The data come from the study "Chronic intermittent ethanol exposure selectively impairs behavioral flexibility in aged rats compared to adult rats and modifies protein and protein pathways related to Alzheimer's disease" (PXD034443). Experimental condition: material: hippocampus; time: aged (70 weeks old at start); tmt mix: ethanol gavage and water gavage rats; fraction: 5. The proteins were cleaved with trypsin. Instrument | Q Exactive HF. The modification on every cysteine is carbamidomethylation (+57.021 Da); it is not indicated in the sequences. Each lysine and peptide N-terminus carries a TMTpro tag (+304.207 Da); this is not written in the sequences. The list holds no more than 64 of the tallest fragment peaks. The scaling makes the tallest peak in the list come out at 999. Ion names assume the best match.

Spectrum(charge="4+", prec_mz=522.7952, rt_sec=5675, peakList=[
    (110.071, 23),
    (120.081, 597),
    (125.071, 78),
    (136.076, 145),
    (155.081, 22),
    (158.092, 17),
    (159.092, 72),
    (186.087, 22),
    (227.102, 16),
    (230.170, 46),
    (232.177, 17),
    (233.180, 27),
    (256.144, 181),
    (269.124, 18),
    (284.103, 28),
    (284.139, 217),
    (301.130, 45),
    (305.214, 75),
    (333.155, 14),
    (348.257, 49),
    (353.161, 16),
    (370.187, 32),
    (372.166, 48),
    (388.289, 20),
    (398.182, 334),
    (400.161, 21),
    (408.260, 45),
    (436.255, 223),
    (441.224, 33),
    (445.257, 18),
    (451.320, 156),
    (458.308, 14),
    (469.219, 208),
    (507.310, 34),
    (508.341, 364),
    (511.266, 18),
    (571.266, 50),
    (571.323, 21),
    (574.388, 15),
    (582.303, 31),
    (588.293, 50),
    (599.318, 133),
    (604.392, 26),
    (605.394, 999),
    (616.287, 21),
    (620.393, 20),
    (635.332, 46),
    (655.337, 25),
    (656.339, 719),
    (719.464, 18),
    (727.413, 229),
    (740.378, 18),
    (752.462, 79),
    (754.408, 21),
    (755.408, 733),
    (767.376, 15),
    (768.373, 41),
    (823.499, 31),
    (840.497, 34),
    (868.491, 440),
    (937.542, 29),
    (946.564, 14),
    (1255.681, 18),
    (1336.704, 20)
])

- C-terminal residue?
  Lysine, symbol K.

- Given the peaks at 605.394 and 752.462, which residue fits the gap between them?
  That is a gap of 147.068, so it matches phenylalanine (F) (residue mass 147.068).

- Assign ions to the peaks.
  451.320  y1 +K
508.341  y2 +G
605.394  y3 +P
752.462  y4 +F
823.499  y5 +A
937.542  y6 +N
436.255  b1 +M
599.318  b2 +Y
656.339  b3 +G
755.408  b4 +V
868.491  b5 +L
1336.704  b9
408.260  a1
571.323  a2
727.413  a4
840.497  a5
155.081  int PG
158.092  int NA-CO
186.087  int NA
256.144  int PW-CO
284.139  int PW
301.130  int WN
333.155  int NAF
372.166  int WNA
398.182  int PWN
469.219  int PWNA
511.266  int LPWN
616.287  int PWNAF
120.081  imm F
136.076  imm Y
159.092  imm W
305.214  whole tag

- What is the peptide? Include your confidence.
  #1 MYGVLPWNAFPGK (prob. 99%)

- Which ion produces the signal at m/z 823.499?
  m/z 823.499: y5, the last 5 residues (AFPGK), charge 1+.